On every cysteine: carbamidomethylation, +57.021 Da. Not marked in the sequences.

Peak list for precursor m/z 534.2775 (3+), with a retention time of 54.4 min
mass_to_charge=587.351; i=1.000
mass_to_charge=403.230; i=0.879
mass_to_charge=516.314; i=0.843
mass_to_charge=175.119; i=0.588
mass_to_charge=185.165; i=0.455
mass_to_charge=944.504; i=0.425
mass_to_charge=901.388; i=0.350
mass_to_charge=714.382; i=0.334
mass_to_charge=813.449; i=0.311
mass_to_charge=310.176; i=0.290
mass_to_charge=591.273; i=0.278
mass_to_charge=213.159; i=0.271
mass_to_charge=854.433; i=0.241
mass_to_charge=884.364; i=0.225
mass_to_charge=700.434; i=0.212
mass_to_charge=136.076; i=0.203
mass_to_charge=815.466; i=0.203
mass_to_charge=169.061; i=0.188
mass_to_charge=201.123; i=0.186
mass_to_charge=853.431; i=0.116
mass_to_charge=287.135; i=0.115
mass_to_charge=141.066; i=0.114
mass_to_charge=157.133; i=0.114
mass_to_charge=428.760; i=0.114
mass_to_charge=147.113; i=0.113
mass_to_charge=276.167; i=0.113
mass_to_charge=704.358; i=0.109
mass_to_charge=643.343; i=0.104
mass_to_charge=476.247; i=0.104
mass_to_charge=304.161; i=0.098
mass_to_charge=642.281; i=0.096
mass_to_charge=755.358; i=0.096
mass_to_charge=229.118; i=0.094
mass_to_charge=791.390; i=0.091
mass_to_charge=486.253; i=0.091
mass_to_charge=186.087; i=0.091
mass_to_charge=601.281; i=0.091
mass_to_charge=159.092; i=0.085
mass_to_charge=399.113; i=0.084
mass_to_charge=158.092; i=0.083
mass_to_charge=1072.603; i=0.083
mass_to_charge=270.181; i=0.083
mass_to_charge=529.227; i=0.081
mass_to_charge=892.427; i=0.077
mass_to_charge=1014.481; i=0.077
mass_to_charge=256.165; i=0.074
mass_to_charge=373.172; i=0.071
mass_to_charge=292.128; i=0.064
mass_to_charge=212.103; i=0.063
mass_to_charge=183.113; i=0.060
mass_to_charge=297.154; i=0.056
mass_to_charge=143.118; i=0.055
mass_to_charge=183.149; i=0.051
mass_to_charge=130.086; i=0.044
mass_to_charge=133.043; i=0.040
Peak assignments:
mz,ion
175.119,y1 +R
304.161,y2 +E
403.230,y3 +V
516.314,y4 +I
587.351,y5 +A
700.434,y6 +I
815.466,y7 +N(+0.98)
944.504,y8 +E
1072.603,y9 +K
186.087,b2 +AN
529.227,b5 +DDL
901.388,b8 +KEN(+0.98)
1014.481,b9 +I
287.135,y2-NH3
169.061,b2-NH3
399.113,b4-NH3
884.364,b8-NH3
158.092,a2
185.165,internal-IV-CO
201.123,internal-DL-CO
213.159,internal-IV
229.118,internal-DL
373.172,internal-KEN(+0.98)
486.253,internal-DLKE
Interpretation: ANDDLKEN(+0.98)IAIVER (99%)
Elemental formula: C67H113N19O26 | Calculated monoisotopic mass: 1599.8104 Da | Share of listed intensity explained: 64% | Cleavages seen: 10 of 13 | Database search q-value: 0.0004 | Order not fixed by the main ion series: A1-N2, D3-L5

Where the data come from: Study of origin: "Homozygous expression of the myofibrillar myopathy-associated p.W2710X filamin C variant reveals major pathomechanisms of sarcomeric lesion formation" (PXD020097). The sample is from Mus musculus. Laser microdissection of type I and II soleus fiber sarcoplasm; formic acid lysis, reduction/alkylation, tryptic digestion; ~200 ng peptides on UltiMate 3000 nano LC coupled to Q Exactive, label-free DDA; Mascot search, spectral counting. The sample: material: soleus muscle fiber sarcoplasm, laser-microdissected; extract: tryptic digest. Enzymatic digestion was performed using trypsin. Instrument of acquisition: Q Exactive.